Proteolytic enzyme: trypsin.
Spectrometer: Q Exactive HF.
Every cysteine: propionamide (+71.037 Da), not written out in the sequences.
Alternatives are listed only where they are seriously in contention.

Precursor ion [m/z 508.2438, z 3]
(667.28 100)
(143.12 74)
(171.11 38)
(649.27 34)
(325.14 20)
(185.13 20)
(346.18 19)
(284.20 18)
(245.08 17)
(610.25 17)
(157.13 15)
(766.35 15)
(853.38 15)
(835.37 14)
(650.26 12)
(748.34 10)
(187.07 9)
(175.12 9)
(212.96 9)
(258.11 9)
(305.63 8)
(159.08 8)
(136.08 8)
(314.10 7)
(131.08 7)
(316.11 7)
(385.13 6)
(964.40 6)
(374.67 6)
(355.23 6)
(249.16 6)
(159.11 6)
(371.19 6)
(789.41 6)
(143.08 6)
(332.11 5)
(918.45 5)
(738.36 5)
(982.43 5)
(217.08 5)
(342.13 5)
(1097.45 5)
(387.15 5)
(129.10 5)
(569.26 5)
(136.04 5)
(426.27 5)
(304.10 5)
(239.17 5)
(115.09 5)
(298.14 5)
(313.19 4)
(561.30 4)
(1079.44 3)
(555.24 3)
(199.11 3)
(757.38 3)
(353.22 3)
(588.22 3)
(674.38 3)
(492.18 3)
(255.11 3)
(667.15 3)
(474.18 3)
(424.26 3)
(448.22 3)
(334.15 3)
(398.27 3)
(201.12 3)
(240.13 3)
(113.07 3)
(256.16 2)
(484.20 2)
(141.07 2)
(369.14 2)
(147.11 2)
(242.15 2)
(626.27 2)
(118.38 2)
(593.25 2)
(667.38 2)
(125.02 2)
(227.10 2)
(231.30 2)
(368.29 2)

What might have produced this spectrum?
GILAADESVGTM(diox)GNR, probability 0.90

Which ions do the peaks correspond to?
175.12 = y1, 346.18 = y3, 255.11 = y4²⁺, 610.25 = y5, 305.63 = y5²⁺, 667.28 = y6, 334.15 = y6²⁺, 766.35 = y7, 853.38 = y8, 982.43 = y9, 1097.45 = y10, 171.11 = b2, 284.20 = b3, 355.23 = b4, 426.27 = b5, 757.38 = b8, 492.18 = y4-NH3, 649.27 = y6-H2O, 650.26 = y6-NH3, 325.14 = y6-H2O²⁺, 748.34 = y7-H2O, 374.67 = y7-H2O²⁺, 835.37 = y8-H2O, 964.40 = y9-H2O, 1079.44 = y10-H2O, 143.12 = a2, 398.27 = a5, 115.09 = int AA-CO, 131.08 = int GT-CO, 141.07 = int GT-H2O, 143.08 = int AA, 157.13 = int LA-CO, 159.08 = int GT, 185.13 = int LA, 187.07 = int AD, 217.08 = int ES, 245.08 = int DE, 256.16 = int LAA, 258.11 = int AAD, 314.10 = int DES-H2O, 316.11 = int ADE, 332.11 = int DES, 371.19 = int LAAD, 387.15 = int AADE